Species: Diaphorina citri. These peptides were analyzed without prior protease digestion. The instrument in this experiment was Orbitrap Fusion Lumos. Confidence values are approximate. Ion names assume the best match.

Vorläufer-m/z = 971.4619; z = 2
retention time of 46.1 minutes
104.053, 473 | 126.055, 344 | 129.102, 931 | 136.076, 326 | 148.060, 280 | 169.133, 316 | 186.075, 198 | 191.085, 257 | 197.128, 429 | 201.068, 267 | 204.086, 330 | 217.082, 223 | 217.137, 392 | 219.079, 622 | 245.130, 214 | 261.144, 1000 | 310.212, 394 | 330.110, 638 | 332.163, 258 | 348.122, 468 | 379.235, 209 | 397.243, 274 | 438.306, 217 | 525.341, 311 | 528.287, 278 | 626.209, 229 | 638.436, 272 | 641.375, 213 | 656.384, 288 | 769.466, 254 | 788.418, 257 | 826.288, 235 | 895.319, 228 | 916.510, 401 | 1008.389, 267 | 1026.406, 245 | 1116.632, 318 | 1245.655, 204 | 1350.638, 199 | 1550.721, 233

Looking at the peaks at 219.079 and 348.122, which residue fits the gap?
Spacing 129.043 -> glutamate (E), residue mass 129.043.

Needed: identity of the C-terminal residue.
It is glutamate (E).

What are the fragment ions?
y1+ +E at 148.06, y2+ +I at 261.14, y7+ at 788.42, y8+ +K at 916.51, y10+ +SL at 1116.63, y11+ +E at 1245.66, b2+ +MS at 219.08, b3+ +E at 348.12, b5+ +YD at 626.21, b7+ +AE at 826.29, b9+ +SL at 1026.41, b12+ +KPV at 1350.64, b14+ +IS at 1550.72, b2-H2O+ at 201.07, b3-H2O+ at 330.11, b8-H2O+ at 895.32, b9-H2O+ at 1008.39, a2+ at 191.09, int(PV-CO) at 169.13, int(PV) at 197.13, int(SE) at 217.08, int(MI-CO) at 217.14, int(MI) at 245.13, int(PVI) at 310.21, int(ISM) at 332.16, int(PVIS) at 397.24, int(LKPV) at 438.31, int(PVISM) at 528.29, immonium M at 104.05, immonium Y at 136.08

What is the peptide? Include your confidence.
MSEYDAESLKPVISMIE
Estimated confidence: 0.99

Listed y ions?
y1, y2, y7, y8, y10 and y11.